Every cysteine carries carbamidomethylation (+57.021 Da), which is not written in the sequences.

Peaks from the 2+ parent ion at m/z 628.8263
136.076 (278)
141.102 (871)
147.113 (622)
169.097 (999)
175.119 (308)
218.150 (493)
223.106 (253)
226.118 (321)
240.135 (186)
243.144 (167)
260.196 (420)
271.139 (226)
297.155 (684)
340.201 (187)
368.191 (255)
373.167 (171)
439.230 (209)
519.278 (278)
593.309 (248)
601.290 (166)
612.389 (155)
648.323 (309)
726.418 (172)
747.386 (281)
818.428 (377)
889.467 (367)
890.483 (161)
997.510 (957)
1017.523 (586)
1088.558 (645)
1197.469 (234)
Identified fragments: 147.113 y1 +K | 218.150 y2 +A | 519.278 y5 +TAE | 648.323 y6 +E | 747.386 y7 +V | 818.428 y8 +A | 889.467 y9 +A | 1017.523 y11 +GA | 1088.558 y12 +A | 593.309 y13++ +P | 169.097 b2 +AP | 240.135 b3 +A | 297.155 b4 +G | 368.191 b5 +A | 439.230 b6 +A | 141.102 a2 | 226.118 int PAG | 271.139 int AGAA
Best hit: APAGAAAVETAEAK
Confidence: 99%
Not ruled out: -
Modifications: none; Chemical formula: C53H89N15O20; Calculated monoisotopic mass: 1255.6408 Da; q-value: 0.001; Measured neutral mass: 1255.638 Da; Order not shown by the fragments: T10-E12

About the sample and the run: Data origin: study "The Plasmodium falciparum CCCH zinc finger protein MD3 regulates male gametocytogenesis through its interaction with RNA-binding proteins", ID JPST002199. The enzyme used for digestion was trypsin. Fragmentation: HCD.